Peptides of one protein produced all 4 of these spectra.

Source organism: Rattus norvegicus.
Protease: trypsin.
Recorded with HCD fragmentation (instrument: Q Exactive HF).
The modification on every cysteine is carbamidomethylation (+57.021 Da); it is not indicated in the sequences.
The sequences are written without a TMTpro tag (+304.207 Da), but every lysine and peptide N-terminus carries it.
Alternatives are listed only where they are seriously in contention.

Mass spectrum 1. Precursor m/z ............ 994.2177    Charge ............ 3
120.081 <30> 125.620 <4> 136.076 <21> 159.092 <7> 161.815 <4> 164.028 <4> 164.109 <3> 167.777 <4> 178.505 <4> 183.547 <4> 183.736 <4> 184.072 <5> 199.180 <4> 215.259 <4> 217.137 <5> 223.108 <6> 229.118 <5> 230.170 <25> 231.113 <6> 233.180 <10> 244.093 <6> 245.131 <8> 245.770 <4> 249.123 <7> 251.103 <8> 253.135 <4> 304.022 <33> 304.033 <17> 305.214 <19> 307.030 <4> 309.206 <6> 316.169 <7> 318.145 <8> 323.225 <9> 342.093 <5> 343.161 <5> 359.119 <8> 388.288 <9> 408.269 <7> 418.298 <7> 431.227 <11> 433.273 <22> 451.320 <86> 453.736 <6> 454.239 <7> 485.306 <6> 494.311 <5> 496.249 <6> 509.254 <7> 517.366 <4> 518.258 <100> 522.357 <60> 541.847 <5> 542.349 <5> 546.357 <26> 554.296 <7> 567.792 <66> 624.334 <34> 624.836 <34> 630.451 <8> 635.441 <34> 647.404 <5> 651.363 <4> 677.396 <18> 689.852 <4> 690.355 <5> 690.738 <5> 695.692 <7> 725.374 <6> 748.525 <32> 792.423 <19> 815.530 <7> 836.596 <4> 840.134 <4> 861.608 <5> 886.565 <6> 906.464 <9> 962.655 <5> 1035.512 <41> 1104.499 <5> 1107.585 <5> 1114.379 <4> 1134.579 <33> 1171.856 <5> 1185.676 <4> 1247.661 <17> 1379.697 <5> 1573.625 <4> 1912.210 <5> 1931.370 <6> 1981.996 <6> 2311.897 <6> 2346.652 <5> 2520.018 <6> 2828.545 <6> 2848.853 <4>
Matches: {"QLMDNEVLMAFTSYATIILAK": 0.99}
Matched peaks: imm. F = 120.081, imm. Y = 136.076, cleaved tag = 305.214, int LMA = 316.169, int NEV = 343.161, int DNE = 359.119, b1 = 433.273, y1 = 451.320, y2 = 522.357, b2 = 546.357, y3 = 635.441, b3 = 677.396, y4 = 748.525, b4 = 792.423, y5 = 861.608, b5 = 906.464, y6 = 962.655, b6 = 1035.512, b7 = 1134.579, b8 = 1247.661

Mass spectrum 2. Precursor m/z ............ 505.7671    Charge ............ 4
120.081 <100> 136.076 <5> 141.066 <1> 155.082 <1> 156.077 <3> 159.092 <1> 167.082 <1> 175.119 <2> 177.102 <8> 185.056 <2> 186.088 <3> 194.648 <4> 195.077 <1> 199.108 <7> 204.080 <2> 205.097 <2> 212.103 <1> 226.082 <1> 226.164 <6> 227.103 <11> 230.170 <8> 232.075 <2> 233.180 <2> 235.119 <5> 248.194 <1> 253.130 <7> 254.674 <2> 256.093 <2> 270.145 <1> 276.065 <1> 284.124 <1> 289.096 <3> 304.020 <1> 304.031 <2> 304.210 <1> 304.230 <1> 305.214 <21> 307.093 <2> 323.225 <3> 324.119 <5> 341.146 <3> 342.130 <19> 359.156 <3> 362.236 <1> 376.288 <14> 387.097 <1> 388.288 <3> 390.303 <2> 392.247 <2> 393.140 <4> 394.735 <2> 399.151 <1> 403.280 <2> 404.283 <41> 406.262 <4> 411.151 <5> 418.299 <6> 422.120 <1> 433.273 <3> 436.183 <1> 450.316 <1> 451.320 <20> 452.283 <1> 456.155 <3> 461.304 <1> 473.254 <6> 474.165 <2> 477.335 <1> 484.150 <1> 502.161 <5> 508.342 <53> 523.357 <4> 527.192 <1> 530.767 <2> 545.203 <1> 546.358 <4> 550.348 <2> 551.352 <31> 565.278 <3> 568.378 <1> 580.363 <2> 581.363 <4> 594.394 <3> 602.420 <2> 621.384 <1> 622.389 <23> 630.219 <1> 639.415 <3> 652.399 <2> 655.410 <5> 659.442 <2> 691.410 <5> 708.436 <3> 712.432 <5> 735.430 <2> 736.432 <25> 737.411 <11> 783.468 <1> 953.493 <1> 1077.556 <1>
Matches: {"VFANPEDCAGFGK": 0.99}
Matched peaks: imm. F = 120.081, int GF-CO = 177.102, int AN = 186.088, int PE-CO = 199.108, int CA-CO = 204.080, int GF = 205.097, int NP = 212.103, y1++ = 226.164, int PE = 227.103, int CA = 232.075, y2++ = 254.674, int DC = 276.065, int CAG = 289.096, cleaved tag = 305.214, int PED-H2O = 324.119, int NPE = 341.146, int PED = 342.130, a1 = 376.288, b1 = 404.283, y1 = 451.320, int PEDC = 502.161, y2 = 508.342, a2 = 523.357, b2 = 551.352, a3 = 594.394, b3 = 622.389, int PEDCAG = 630.219, y3 = 655.410, a4 = 708.436, y4 = 712.432, b4 = 736.432, y5 = 783.468, b7 = 1077.556

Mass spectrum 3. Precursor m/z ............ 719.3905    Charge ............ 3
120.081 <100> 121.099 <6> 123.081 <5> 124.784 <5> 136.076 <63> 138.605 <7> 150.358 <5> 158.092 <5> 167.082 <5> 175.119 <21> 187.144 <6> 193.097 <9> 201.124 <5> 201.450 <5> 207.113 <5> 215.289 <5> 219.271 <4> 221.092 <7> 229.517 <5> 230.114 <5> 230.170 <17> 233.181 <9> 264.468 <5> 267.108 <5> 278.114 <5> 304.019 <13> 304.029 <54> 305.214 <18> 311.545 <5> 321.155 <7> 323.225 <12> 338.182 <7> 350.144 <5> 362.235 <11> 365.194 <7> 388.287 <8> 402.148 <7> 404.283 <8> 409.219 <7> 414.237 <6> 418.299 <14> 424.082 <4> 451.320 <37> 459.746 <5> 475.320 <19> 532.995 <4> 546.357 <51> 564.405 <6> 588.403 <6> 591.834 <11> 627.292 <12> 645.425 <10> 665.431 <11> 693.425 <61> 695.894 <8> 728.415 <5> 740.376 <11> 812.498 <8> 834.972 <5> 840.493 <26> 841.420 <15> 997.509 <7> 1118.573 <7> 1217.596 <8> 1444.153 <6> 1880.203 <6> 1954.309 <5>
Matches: {"GLAFFVGYGVTLSMAYR": 0.99}
Matched peaks: imm. F = 120.081, imm. Y = 136.076, y1-NH3 = 158.092, y1 = 175.119, int GY-CO = 193.097, int VT = 201.124, int GY = 221.092, int GYG = 278.114, cleaved tag = 305.214, y2-NH3 = 321.155, y2 = 338.182, b1 = 362.235, y3 = 409.219, b2 = 475.320, b3 = 546.357, y5 = 627.292, a4 = 665.431, b4 = 693.425, y6 = 740.376, a5 = 812.498, b5 = 840.493, y7 = 841.420, y9 = 997.509, y11 = 1217.596

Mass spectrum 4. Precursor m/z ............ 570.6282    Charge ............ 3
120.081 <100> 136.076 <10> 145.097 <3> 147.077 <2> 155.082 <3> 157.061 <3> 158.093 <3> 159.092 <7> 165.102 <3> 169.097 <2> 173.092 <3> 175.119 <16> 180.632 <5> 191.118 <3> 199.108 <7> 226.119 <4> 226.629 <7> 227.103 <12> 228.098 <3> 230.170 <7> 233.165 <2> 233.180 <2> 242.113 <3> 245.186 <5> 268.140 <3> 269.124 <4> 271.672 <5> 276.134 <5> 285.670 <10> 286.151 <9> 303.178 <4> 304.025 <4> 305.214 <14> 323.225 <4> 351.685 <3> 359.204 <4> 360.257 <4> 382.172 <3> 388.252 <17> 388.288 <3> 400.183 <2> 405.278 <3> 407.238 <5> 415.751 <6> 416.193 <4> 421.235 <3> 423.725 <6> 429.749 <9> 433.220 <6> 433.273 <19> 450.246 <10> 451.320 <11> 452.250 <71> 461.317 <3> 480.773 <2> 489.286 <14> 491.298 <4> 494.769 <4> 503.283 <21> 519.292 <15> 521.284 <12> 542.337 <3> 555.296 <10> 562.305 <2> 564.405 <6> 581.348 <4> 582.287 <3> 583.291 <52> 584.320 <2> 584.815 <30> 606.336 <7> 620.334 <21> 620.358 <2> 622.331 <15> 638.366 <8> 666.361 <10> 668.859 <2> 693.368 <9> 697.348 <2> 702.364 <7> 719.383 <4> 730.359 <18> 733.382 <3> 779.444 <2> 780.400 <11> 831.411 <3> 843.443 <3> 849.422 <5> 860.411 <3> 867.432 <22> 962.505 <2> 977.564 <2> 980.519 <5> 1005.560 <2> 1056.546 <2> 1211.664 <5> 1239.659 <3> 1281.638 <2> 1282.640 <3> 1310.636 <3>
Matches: {"M(ox)MFLSSATAFQR": 0.99}
Matched peaks: imm. F = 120.081, int AT-CO = 145.097, int AT-H2O = 155.082, y1-NH3 = 158.093, int AT = 173.092, y1 = 175.119, int FQ = 276.134, y2-NH3 = 286.151, y2 = 303.178, cleaved tag = 305.214, y3-NH3 = 433.220, y3 = 450.246, b1 = 452.250, b2-CH4SO = 519.292, y4 = 521.284, a2 = 555.296, b2 = 583.291, y5 = 622.331, b3-CH4SO = 666.361, y6 = 693.368, a3 = 702.364, b3 = 730.359, b4-CH4SO = 779.444, y7 = 780.400, b4 = 843.443, y8-H2O = 849.422, y8 = 867.432, y9-H2O = 962.505, y9 = 980.519

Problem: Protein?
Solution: Microsomal glutathione S-transferase 1 (Mgst1, P08011).

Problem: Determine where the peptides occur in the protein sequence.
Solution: QLMDNEVLMAFTSYATIILAK (6-26), MMFLSSATAFQR (27-38), VFANPEDCAGFGK (43-55), GLAFFVGYGVTLSMAYR (131-147).

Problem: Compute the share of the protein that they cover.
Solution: The coverage comes to 63 of 155 residues, or 41%.